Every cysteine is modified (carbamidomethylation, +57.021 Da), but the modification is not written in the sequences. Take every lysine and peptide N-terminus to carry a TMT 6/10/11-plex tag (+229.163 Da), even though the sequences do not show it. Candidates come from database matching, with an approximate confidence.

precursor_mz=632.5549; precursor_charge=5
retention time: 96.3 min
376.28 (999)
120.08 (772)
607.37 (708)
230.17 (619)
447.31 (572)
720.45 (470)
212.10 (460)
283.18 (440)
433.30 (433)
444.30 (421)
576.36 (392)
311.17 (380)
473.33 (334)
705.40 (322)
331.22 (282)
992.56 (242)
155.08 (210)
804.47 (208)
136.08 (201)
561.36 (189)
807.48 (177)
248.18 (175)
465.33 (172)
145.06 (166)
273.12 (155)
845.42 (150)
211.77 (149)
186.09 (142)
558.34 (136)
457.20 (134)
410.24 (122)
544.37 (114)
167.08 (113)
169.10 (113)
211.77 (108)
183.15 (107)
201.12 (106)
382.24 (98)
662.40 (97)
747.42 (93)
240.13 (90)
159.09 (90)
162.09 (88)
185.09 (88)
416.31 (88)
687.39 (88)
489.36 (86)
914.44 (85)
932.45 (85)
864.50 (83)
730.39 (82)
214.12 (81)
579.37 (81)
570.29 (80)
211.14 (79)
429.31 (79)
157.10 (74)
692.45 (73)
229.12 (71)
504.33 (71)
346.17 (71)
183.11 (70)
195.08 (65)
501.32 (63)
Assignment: TIYISGQVGLDPSSGQLVPGGVVEEAK [good]
PTMs: only the fixed ones; Molecular formula: C135[13C]8H234N32[15N]2O45; Calculated mass: 3157.7276 Da; Matched intensity: 65%; Bond coverage: 12 of 26; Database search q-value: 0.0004; Taxon: Mus musculus
Fragment assignments: 136.08 (immonium Y) | 145.06 (internal SG) | 155.08 (internal PG) | 157.10 (internal VG) | 167.08 (internal PS-H2O) | 183.11 (internal IS-H2O) | 185.09 (internal PS) | 186.09 (internal GQ) | 201.12 (internal IS) | 212.10 (internal PGG) | 214.12 (internal GGV) | 229.12 (internal LD) | 230.17 (whole tag) | 273.12 (internal SGQ) | 311.17 (internal VPGG) | 331.22 (b1) | 376.28 (y1) | 410.24 (internal PGGVV) | 416.31 (a2) | 444.30 (b2) | 447.31 (y2) | 457.20 (internal PSSGQ) | 558.34 (y3-H2O) | 570.29 (internal PSSGQL) | 576.36 (y3) | 579.37 (a3) | 607.37 (b3) | 687.39 (y4-H2O) | 692.45 (a4) | 705.40 (y4) | 720.45 (b4) | 804.47 (y5) | 807.48 (b5) | 864.50 (b6) | 992.56 (b7)

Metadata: Taxonomy: Mus musculus. Recorded for this sample: material: liver. Digested with trypsin. The instrument in this experiment was Q Exactive HF.